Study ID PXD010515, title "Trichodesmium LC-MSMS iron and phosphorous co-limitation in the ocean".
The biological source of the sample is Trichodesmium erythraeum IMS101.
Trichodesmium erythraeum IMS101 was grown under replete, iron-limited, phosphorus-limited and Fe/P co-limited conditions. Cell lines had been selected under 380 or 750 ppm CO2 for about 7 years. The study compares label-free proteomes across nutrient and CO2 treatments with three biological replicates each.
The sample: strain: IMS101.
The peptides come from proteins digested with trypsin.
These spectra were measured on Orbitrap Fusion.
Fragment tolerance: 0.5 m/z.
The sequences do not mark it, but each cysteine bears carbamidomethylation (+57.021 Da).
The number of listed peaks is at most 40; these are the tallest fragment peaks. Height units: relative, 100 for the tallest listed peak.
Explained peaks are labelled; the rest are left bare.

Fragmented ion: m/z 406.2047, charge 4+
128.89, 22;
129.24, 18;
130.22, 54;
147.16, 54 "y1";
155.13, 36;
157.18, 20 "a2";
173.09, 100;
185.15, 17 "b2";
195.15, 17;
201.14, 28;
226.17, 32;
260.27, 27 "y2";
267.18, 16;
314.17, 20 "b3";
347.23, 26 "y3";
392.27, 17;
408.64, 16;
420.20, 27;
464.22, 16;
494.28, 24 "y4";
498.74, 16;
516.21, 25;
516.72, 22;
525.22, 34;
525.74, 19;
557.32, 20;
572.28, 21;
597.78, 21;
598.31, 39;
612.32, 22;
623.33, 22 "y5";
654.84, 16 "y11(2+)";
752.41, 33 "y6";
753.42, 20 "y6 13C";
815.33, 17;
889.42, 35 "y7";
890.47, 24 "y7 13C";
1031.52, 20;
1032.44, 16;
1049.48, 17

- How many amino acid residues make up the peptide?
  It has 14 residues.

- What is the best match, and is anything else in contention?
  IAEPQGHHEEFSIK - high

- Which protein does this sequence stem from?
  Glutathione S-transferase-like (Tery_2440, Q112B9), residues 122 to 135.

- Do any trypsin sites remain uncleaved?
  No missed sites.